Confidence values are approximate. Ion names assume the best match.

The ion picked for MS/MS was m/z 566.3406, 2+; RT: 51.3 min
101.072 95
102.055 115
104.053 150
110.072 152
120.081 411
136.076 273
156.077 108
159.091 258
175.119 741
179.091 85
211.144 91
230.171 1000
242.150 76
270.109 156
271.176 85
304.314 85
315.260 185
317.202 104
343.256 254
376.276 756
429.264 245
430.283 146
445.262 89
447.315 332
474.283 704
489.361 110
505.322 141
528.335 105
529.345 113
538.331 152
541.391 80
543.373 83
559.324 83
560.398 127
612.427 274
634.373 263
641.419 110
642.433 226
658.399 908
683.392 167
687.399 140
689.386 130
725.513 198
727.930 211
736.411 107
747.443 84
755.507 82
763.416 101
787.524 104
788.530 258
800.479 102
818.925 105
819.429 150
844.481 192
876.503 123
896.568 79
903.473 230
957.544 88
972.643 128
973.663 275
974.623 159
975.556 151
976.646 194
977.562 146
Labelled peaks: 175.12: y1, 474.28: y3, 317.20: b1, 430.28: b2, 543.37: b3, 658.40: b4, 844.48: b5, 271.18: y2-NH3, 159.09: W immonium, 230.17: intact tag
Candidate: (+229.16)-SLLDWLR
Probability correct: 98%
Alternatives: none
Molecular formula: C50[13C]4H87N12[15N]O13 | Monoisotopic mass: 1130.6651 Da | Precursor mass error: +1.4 ppm | Explained intensity: 32% | Bonds covered: 6 of 6 | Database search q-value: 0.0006 | From protein: Chromodomain-helicase-DNA-binding protein 6 (Chd6, D3ZA12) | Organism: Rattus norvegicus

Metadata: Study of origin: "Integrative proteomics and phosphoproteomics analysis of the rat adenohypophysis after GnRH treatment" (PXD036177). The analysed material came from Rattus norvegicus. Recorded for this sample: material: adenohypophysis; multiplexed conditions: negative control and GnRH (gonadorelin) treated. Cleaved with trypsin. Instrument = Q Exactive HF; fragmentation = HCD.